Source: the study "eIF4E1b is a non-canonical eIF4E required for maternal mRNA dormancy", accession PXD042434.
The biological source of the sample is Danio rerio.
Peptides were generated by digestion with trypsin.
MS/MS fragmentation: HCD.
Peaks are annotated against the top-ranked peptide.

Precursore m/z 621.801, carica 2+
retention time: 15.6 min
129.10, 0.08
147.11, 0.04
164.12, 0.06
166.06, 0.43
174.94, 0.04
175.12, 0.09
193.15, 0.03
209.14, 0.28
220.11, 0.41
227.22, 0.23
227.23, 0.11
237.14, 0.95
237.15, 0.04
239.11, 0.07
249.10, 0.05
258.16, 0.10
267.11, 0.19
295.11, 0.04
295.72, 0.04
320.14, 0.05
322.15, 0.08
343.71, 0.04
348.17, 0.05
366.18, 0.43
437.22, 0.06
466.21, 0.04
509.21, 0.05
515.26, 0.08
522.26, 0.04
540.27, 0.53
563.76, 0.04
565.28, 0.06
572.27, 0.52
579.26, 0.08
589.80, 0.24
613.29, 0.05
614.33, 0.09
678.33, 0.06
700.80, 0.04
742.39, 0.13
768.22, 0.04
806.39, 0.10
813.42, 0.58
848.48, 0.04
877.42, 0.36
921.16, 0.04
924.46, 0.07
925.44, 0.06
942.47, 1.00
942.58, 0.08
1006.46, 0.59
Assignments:
175.12	y1
322.15	y2
579.26	y4
678.33	y5
806.39	y6
877.42	y7
1006.46	y8
572.27	y9++
237.14	b2
366.18	b3
437.22	b4
565.28	b5
258.16	y2-CH4SO
515.26	y4-CH4SO
614.33	y5-CH4SO
742.39	y6-CH4SO
813.42	y7-CH4SO
942.47	y8-CH4SO
540.27	y9-CH4SO++
563.76	y9-NH3++
348.17	b3-H2O
209.14	a2
589.80	precursor-CH4SO++
613.29	precursor-NH3++
239.11	internal HE-CO
249.10	internal HE-H2O
267.11	internal HE
466.21	internal HEAQ
Call: VHEAQVQEM(ox)R
P(correct): 99%
Intensity explained: 77%
Protein: Myosin-11a isoform X1 (myh11a, A0A8M9QFE6)
Observed mass: 1241.587 Da
Order not shown by the fragments: Q7-E8